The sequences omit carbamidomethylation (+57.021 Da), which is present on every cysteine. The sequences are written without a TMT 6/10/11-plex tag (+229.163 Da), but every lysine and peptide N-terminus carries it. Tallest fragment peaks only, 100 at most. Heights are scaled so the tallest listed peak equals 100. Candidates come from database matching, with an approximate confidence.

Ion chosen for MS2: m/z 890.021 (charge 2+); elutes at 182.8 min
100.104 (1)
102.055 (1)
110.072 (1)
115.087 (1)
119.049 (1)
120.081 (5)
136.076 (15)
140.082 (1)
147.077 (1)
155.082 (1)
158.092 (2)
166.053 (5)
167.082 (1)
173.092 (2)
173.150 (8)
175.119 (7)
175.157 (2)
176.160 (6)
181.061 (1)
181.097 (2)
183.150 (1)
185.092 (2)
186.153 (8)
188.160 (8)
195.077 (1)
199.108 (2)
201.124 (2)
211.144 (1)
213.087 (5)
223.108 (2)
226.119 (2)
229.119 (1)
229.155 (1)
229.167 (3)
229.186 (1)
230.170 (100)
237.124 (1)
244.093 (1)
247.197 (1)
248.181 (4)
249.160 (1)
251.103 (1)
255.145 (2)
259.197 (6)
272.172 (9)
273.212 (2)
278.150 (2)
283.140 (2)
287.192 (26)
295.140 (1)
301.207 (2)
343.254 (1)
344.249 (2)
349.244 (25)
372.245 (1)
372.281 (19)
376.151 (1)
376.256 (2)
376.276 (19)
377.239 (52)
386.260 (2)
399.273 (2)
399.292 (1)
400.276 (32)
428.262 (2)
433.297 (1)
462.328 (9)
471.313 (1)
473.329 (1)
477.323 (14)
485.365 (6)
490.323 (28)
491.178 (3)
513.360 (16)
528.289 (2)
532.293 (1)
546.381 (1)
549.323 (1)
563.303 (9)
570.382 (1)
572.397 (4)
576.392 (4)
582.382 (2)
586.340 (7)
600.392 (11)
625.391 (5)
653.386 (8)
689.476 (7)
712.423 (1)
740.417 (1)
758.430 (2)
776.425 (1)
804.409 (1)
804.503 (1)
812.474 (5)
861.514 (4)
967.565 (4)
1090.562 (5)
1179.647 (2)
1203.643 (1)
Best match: GLLSPDYDLVTK [99%]
Mods: only the fixed ones | Monoisotopic mass: 1778.0231 Da | Share of listed intensity explained: 51% | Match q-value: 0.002 | Neutral mass: 1778.027 Da
Peak labels: Imm-Y = 136.076, intact tag = 230.170, a1+ = 259.197, b1+ = 287.192, a2+ = 372.281, internal-PDY = 376.151, y1+ = 376.276, b2+ = 400.276, y2+ = 477.323, a3+ = 485.365, internal-PDYD = 491.178, b3+ = 513.360, a4+ = 572.397, y3+ = 576.392, b4-H2O+ = 582.382, b4+ = 600.392, y4+ = 689.476, y5+ = 804.503, b6+ = 812.474, y6+ = 967.565, b8+ = 1090.562, y8+ = 1179.647, b9+ = 1203.643

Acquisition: Sample: Emiliania huxleyi. Cells sonicated in SDS buffer, FASP/on-filter tryptic digest, TMT labelling, C18 desalting; nanoLC (EASY-nLC 1000, C18, 4 h gradient) on Q Exactive HF. The digestion used trypsin. How were the spectra acquired? On Q Exactive HF, using HCD.